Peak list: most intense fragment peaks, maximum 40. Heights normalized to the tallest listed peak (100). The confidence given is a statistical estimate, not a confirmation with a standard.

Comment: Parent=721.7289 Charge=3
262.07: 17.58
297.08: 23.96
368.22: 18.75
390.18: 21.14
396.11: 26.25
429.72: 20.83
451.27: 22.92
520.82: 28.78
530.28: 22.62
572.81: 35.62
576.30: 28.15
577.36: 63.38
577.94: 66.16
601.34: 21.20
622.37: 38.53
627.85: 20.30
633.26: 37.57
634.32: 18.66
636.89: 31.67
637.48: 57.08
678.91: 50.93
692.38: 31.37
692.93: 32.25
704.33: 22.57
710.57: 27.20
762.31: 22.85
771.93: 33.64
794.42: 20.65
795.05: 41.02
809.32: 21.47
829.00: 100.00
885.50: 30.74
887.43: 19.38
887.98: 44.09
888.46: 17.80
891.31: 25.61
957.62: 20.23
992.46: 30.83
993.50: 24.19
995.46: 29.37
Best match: [+304.2071]-AAAVQLVTLTEEGWQSR
Estimated probability: 99%
Modifications: a TMTpro tag on the N-terminus; Molecular formula: C89[13C]7H156N24[15N]2O30; Mass error: -0.3 ppm; Intensity explained: 43%; Backbone bonds with an ion: 10 of 16; Taxon: Streptomyces formicae; Neutral mass: 2162.165 Da
Fragment assignments:
m/z 262.07: y(2)
m/z 390.18: y(3)
m/z 520.82: b(8)-H2O 2+
m/z 530.28: b(8) 2+
m/z 576.30: y(4)
m/z 577.36: b(9)-H2O 2+
m/z 627.85: b(10)-H2O 2+
m/z 633.26: y(5)
m/z 634.32: y(5) isotope
m/z 636.89: b(10) 2+
m/z 692.38: b(11)-H2O 2+
m/z 762.31: y(6)
m/z 794.42: b(13) 2+
m/z 887.98: b(14) 2+
m/z 891.31: y(7)
m/z 957.62: b(7)
m/z 992.46: y(8)
m/z 993.50: y(8) isotope
m/z 995.46: b(16) 2+

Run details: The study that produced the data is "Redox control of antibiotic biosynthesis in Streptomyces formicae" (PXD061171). Material from Streptomyces formicae was analysed. The sample: material: whole-cell biomass; medium: SFM agar; time: 5 days growth. enzyme=trypsin. Data were collected with CID fragmentation on Orbitrap Eclipse. The fragment scans are low resolution (about ±0.5 m/z).